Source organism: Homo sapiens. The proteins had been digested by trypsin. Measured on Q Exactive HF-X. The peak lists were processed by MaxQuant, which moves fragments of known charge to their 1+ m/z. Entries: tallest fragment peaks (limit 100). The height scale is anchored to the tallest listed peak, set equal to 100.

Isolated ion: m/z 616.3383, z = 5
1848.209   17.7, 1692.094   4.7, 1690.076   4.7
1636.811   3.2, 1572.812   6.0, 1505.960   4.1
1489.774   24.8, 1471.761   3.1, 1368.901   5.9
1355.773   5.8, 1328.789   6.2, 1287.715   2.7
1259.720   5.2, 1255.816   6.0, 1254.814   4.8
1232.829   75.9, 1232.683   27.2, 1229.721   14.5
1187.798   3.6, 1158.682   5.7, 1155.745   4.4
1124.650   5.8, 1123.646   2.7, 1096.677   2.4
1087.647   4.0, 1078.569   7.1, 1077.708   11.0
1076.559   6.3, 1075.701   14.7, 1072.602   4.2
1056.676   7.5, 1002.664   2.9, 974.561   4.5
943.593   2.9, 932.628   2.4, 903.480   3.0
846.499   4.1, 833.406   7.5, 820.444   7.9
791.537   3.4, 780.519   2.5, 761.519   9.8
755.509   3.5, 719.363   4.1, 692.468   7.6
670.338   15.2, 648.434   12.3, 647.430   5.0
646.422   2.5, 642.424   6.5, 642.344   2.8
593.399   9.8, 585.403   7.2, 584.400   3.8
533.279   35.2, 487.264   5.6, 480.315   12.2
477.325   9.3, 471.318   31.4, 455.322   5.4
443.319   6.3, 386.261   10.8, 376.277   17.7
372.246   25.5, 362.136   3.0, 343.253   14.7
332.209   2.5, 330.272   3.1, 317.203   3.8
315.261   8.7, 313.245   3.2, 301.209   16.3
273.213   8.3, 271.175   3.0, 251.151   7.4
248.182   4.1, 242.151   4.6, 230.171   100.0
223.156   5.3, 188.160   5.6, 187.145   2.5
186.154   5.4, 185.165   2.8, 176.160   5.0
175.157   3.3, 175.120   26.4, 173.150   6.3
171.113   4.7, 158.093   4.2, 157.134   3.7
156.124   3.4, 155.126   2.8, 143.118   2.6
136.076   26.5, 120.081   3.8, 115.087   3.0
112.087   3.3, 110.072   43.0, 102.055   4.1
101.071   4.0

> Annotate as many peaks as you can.
101.071 Q immonium, 102.055 E immonium, 110.072 H immonium, 112.087 R-NH3 immonium, 136.076 Y immonium, 158.093 y1-NH3, 175.120 y1, 230.171 cleaved tag, 242.151 internal VAA, 317.203 b1, 533.279 b3, 642.344 a4, 646.422 y3, 670.338 b4, 820.444 internal PK(tmt)YSD, 846.499 y5, 974.561 y6, 1087.647 y7, 1124.650 b6, 1158.682 y8, 1229.721 y9, 1259.720 a7, 1287.715 b7, 1328.789 y10, 1471.761 b9-H2O, 1489.774 b9, 1572.812 b10-CH4SO, 1636.811 b10

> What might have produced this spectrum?
- (tmt)-STDHPK(tmt)YSDM(ox)IVAAIQAEK(tmt)NR (99%)

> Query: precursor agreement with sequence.
Error -1.1 ppm vs. calculated m/z 616.3390.

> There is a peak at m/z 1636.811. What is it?
The peak at m/z 1636.811 comes from b10, that is, the first 10 residues (STDHPKYSDM), charge 1+.

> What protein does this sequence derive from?
Histone H1.0 (H1-0, P07305), residues 22 to 42.

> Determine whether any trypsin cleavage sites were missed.
2; cleavage was missed after K6 and K19.